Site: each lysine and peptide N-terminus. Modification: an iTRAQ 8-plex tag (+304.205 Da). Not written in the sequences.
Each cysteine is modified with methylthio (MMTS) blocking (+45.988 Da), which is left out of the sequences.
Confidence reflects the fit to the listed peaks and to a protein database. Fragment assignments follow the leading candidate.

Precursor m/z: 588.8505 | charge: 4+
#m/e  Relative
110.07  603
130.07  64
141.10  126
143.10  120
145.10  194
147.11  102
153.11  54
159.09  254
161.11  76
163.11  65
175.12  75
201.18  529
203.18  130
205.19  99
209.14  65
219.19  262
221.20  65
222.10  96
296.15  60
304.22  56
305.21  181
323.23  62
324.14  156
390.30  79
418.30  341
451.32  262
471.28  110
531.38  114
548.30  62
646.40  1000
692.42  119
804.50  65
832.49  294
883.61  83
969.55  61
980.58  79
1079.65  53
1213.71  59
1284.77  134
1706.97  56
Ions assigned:
* 451.32 = y1 +K
* 883.61 = y2 +K
* 1284.77 = y6
* 692.42 = y7²⁺ +V
* 1706.97 = y9 +WH
* 418.30 = b1 +I
* 531.38 = b2 +L
* 646.40 = b3 +D
* 832.49 = b4 +W
* 969.55 = b5 +H
* 390.30 = a1
* 804.50 = a4
* 324.14 = int. WH
* 110.07 = immonium H
* 159.09 = immonium W
* 305.21 = tag ion
Candidates:
* ILDWHVANTDKK (prob. 0.99)
Modified residues: only the fixed ones
Mass error: -0.0 ppm
Matched intensity: 59%
Backbone bonds with an ion: 8 of 11
Species: Homo sapiens
Neutral mass: 2351.373 Da
Residues whose order the peaks leave open: A7-D10

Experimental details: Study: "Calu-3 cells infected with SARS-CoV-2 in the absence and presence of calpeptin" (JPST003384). Species: Homo sapiens. Recorded for this sample: strain: Calu-3; material: cells. Digested with trypsin. MS used: TripleTOF 5600.